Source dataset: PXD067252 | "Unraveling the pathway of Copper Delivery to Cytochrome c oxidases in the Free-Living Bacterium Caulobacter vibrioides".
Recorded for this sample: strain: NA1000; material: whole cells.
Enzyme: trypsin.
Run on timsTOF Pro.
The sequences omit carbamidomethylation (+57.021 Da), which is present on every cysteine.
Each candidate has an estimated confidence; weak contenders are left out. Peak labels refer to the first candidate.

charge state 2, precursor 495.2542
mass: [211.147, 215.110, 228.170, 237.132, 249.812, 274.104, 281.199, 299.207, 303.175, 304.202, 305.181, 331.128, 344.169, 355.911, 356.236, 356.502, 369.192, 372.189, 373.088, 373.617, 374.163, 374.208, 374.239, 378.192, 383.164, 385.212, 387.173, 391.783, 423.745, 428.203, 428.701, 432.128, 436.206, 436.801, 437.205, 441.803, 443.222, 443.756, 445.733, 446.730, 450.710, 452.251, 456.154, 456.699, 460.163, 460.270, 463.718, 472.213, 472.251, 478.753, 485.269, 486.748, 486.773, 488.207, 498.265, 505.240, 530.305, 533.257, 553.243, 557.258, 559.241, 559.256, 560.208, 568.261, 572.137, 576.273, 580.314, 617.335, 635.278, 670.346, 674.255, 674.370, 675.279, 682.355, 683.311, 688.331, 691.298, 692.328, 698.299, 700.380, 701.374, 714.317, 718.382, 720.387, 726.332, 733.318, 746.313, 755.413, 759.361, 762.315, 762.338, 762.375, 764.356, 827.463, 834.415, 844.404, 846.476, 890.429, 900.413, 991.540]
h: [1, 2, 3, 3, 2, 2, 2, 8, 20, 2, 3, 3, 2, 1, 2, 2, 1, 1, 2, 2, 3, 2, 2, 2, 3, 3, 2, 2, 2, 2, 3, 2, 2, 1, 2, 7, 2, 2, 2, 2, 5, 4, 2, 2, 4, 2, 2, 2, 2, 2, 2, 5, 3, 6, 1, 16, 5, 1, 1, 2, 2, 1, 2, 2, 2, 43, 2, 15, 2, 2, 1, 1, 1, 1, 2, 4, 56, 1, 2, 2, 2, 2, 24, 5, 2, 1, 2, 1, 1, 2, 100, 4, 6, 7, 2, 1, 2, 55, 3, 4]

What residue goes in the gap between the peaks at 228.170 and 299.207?
The residue mass of alanine (A) is 71.037, which matches the gap of 71.037.

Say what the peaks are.
ion	m/z
b2-NH3	211.15
y2-NH3	215.11
b2	228.17
int. DAS	274.10
b3-H2O	281.20
b3	299.21
y3	303.18
b7++	344.17
y9-NH3++	437.21
b5	485.27
y5-NH3	488.21
y5	505.24
y6-NH3	559.24
y6	576.27
y7	691.30
y8	762.34
y9	890.43

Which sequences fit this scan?
VKADASDAGR
Posterior probability: 99%
Alternative assignments: nothing close

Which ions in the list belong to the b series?
b2, b3, b5 and b7.

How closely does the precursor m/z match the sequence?
Expected m/z 495.2542; deviation +0.1 ppm.

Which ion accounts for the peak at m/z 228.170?
Ion: b2. m/z: 228.170. Corresponds to the first 2 residues (VK), charge 1+.

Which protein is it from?
DNA primase (dnaG, A0A0H3CCD7), residues 431 to 440.